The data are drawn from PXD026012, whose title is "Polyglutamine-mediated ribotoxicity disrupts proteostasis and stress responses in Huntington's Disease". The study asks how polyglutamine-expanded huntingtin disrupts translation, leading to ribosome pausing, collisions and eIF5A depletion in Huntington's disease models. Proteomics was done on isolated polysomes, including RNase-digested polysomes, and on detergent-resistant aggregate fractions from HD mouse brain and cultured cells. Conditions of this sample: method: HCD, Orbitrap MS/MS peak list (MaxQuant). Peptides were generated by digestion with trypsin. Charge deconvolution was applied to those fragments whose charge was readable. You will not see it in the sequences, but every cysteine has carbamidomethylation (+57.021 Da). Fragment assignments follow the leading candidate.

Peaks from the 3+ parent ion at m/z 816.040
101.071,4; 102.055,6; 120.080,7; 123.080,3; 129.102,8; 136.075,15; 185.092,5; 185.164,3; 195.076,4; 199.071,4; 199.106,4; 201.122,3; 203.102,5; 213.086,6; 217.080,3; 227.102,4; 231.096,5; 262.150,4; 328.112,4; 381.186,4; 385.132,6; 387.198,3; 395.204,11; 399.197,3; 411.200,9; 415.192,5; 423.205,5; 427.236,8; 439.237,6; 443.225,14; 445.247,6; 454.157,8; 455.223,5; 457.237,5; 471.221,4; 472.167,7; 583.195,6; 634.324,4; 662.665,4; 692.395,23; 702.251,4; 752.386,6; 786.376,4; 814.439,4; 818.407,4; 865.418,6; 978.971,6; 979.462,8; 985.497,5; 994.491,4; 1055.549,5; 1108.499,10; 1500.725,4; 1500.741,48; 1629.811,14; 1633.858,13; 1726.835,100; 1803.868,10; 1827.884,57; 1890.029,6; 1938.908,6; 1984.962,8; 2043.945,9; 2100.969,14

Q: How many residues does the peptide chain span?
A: 22 amino acid residues.

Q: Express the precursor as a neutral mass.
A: 2445.098 Da, calculated as (m/z − 1.00728) × 3.

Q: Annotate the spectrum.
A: {"a1": 102.055, "imm F": 120.080, "internal-TD-H2O": 199.071, "internal-TP": 199.106, "a2": 203.102, "b2-H2O": 213.086, "internal-TD": 217.080, "internal-PE": 227.102, "b2": 231.096, "y2": 262.150, "b3-H2O": 328.112, "b4-H2O": 385.132, "internal-PFAA": 387.198, "internal-PEPF": 471.221, "b5-H2O": 472.167, "b7-H2O": 702.251, "y6": 786.376, "y17++": 978.971, "y8": 985.497, "y20++": 1108.499, "y13": 1500.741, "y14": 1629.811, "y15": 1726.835, "y16": 1827.884, "y17-H2O": 1938.908, "y18": 2043.945, "y19": 2100.969}

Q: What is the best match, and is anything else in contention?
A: ETDGSETPEPFAAEAKFFTESR (confident, 99%)

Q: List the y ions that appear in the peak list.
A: y2, y6, y8, y13, y14, y15, y16, y17, y18, y19 and y20.